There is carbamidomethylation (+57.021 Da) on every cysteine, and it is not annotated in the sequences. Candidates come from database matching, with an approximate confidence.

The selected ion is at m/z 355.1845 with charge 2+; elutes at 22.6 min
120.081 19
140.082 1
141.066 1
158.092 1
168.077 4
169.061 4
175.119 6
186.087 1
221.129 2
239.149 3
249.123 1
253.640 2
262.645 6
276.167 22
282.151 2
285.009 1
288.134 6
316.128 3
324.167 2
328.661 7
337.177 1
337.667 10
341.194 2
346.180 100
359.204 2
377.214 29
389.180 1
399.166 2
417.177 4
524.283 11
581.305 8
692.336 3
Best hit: QGFTTR (prob. 0.99)
Molecular formula: C30H48N10O10; Cleavages seen: 5 of 5; Residues whose order the peaks leave open: none
Fragment matches: 120.08 [imm F], 158.09 [a2], 168.08 [b2-H2O], 169.06 [b2-NH3], 175.12 [y1], 186.09 [b2], 221.13 [int(FT-CO)], 249.12 [int(FT)], 253.64 [y4-H2O 2+], 262.65 [y4 2+], 276.17 [y2], 282.15 [y5-H2O 2+], 316.13 [b3-NH3], 346.18 [parent-H2O 2+], 359.20 [y3-H2O], 377.21 [y3], 417.18 [b4-NH3], 524.28 [y4], 581.31 [y5]

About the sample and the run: The sample was prepared from Homo sapiens. enzyme=trypsin. Note that fragmentation was by HCD.